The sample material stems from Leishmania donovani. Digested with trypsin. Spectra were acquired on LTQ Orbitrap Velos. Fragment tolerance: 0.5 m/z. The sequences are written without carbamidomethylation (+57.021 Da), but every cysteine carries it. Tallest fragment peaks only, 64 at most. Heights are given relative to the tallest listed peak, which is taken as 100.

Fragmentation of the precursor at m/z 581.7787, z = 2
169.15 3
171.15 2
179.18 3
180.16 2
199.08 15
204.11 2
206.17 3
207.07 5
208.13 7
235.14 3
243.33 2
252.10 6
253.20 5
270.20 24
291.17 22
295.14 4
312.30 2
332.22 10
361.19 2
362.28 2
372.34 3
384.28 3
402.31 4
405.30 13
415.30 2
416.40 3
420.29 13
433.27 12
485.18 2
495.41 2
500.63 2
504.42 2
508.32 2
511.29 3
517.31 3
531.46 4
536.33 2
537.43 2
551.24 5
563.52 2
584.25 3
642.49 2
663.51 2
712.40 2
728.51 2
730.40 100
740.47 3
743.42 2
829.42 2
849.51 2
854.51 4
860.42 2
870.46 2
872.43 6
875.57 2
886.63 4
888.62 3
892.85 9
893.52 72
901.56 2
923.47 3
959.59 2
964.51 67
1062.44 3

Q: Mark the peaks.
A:
y2 +GK: 204.11
y3 +S: 291.17
y4 +E: 420.29
y6 +FY: 730.40
y7 +Y: 893.52
y8 +A: 964.51
y9²⁺ +P: 531.46
b2 +TP: 199.08
b3 +A: 270.20
b4 +Y: 433.27
b6 +FY: 743.42
b7 +E: 872.43
b8 +S: 959.59
y4-H2O: 402.31
y6-H2O: 712.40
b3-H2O: 252.10
b4-H2O: 415.30
b7-H2O: 854.51
a2: 171.15
a4: 405.30

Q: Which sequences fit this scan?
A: TPAYFYESGK, probability 0.99

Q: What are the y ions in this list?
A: y2, y3, y4, y6, y7, y8 and y9.

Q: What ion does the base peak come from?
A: It is y6 at m/z 730.40: the last 6 residues (FYESGK), charge 1+.